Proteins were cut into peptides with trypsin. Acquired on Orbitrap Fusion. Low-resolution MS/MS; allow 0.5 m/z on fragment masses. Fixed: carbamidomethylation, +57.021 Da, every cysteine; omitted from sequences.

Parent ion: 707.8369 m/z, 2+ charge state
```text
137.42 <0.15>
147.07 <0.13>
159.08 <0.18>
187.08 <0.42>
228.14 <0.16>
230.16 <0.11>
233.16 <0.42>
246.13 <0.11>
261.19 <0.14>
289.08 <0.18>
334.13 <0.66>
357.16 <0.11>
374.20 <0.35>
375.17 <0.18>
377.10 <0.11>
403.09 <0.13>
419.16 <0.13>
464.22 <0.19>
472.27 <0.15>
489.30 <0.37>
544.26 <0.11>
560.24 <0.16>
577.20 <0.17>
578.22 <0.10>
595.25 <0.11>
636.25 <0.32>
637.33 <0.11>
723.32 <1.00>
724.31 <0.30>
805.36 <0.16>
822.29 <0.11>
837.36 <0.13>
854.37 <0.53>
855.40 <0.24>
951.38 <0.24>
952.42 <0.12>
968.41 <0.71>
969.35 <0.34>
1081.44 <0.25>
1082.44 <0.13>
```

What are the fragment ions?
147.07 (y1 +K) | 374.20 (y3 +NL) | 489.30 (y4 +D) | 636.25 (y5 +F) | 723.32 (y6 +S) | 854.37 (y7 +M) | 968.41 (y8 +N) | 1081.44 (y9 +L) | 187.08 (b2 +GE) | 334.13 (b3 +F) | 357.16 (y3-NH3) | 472.27 (y4-NH3) | 837.36 (y7-NH3) | 951.38 (y8-NH3) | 544.26 (b5-NH3) | 159.08 (a2) | 419.16 (a4) | 637.33 (y5 M+1) | 724.31 (y6 M+1) | 855.40 (y7 M+1) | 952.42 (y8-NH3 M+1) | 969.35 (y8 M+1) | 1082.44 (y9 M+1)

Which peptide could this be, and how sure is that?
GEFLNMSFDNLK
P(correct): 99%